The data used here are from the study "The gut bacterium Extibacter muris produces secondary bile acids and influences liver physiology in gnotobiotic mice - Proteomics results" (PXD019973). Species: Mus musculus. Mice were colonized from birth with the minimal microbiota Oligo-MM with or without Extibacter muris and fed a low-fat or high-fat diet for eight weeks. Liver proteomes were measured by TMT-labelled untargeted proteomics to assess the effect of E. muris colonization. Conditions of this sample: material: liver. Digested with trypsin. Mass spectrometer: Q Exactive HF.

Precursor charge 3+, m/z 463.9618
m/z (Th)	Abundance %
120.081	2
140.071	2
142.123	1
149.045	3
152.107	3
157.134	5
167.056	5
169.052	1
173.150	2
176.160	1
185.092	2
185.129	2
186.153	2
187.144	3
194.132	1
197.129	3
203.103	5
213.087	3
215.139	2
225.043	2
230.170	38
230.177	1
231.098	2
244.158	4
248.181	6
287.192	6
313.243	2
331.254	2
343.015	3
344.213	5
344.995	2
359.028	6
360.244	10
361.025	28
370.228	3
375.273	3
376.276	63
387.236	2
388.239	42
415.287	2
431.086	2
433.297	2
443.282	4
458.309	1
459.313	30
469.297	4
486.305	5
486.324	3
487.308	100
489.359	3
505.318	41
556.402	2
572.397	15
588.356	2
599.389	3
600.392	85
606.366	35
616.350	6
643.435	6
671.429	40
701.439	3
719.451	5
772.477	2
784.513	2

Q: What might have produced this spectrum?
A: [+229.1629]-GTVLALTEK[+229.1629]
P(correct): 0.99

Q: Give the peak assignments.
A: 376.276: y(1), 505.318: y(2), 606.366: y(3), 719.451: y(4), 287.192: b(1), 388.239: b(2), 487.308: b(3), 600.392: b(4), 671.429: b(5), 784.513: b(6), 244.158: y(2)-H2O^2, 588.356: y(3)-H2O, 701.439: y(4)-H2O, 772.477: y(5)-H2O, 387.236: y(5)-NH3^2, 443.282: y(6)-H2O^2, 370.228: b(2)-H2O, 469.297: b(3)-H2O, 360.244: a(2), 459.313: a(3), 572.397: a(4), 643.435: a(5), 157.134: LA-CO internal, 185.129: LA internal, 187.144: LT-CO internal, 197.129: LT-H2O internal, 203.103: TE-CO internal, 213.087: TE-H2O internal, 215.139: LT internal, 231.098: TE internal, 230.170: tag ion